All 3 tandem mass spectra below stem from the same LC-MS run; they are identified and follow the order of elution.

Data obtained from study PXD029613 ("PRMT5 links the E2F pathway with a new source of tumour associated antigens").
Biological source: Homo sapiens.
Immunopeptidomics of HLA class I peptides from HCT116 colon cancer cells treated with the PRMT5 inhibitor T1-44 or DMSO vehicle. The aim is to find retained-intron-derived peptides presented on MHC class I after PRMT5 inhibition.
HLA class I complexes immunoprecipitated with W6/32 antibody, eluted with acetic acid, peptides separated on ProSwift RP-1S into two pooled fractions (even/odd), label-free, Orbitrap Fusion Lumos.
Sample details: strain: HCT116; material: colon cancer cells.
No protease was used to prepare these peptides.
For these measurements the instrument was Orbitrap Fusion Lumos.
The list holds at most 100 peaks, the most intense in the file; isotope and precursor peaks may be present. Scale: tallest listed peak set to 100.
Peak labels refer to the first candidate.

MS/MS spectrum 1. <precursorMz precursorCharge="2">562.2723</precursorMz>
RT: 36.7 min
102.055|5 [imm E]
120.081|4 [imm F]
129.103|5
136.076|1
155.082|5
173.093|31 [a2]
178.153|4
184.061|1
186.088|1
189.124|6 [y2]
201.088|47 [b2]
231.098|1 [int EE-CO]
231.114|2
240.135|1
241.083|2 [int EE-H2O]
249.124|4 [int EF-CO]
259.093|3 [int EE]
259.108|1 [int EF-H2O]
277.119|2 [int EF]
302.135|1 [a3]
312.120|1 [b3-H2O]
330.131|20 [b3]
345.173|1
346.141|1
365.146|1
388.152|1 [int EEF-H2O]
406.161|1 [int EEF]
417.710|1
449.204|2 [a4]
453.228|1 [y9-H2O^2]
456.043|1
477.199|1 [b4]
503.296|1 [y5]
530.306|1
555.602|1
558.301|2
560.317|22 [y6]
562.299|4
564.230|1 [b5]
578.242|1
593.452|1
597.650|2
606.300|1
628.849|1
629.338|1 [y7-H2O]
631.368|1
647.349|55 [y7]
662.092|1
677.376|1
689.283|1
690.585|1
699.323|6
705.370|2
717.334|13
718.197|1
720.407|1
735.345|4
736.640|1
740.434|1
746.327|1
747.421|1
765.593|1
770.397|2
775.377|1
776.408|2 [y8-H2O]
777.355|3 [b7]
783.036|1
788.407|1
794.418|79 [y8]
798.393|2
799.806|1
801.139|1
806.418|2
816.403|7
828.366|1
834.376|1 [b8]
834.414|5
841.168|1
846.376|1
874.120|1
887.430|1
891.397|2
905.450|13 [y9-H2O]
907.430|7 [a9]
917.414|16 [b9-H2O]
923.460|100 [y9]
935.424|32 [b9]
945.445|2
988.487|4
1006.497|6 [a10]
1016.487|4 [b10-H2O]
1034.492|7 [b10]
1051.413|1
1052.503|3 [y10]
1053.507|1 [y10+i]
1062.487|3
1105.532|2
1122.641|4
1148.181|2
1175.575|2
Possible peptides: {"AEEFSGRGTVA": 0.99}

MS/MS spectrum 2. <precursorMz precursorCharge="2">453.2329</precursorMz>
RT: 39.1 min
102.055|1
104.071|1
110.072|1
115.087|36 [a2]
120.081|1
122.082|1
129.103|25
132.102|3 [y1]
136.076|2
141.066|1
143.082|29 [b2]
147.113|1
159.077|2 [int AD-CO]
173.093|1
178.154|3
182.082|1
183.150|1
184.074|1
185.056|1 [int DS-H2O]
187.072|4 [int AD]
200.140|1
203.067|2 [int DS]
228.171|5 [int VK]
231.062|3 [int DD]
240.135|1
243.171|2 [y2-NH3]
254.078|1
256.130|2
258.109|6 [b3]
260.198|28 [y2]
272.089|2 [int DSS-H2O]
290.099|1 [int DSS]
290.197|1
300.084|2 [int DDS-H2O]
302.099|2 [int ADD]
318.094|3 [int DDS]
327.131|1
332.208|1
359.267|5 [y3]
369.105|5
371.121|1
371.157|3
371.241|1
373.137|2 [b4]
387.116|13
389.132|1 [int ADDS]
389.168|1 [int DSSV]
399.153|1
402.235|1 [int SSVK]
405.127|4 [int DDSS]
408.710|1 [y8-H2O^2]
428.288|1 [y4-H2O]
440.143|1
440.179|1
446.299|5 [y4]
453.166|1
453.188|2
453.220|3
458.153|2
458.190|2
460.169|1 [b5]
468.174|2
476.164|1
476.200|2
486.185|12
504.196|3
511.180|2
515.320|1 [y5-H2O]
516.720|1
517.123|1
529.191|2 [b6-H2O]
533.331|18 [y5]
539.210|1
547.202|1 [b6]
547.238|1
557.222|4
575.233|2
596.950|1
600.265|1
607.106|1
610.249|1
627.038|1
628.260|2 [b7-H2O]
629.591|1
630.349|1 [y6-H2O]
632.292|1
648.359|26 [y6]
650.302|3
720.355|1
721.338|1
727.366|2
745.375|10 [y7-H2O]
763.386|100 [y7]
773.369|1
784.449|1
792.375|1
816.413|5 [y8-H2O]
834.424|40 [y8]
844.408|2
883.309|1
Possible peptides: {"AADDSSVKL": 0.99}

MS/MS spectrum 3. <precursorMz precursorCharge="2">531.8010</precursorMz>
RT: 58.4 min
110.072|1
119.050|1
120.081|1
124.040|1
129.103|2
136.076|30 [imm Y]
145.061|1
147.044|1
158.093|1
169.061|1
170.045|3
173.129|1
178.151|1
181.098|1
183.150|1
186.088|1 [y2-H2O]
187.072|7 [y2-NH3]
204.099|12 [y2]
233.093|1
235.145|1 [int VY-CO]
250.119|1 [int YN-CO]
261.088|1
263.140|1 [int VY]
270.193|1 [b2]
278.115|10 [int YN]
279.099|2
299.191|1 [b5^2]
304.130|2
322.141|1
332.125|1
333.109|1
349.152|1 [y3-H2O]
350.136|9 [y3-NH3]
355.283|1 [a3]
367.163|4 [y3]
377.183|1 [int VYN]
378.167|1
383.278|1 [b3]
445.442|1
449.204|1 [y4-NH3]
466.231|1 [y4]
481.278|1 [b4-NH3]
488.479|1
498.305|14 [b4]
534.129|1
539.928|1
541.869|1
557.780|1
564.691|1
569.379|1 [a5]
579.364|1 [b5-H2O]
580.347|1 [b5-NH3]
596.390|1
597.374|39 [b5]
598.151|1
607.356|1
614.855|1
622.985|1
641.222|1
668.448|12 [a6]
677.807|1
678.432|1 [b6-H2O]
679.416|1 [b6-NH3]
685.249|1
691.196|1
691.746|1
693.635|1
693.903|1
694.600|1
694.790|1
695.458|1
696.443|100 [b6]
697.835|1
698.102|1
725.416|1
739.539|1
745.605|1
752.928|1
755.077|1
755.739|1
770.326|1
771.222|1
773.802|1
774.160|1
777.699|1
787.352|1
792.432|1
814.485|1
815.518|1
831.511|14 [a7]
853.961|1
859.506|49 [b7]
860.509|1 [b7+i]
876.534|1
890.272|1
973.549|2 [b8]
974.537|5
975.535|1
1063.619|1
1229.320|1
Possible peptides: {"RIIDVVYNA": 0.99}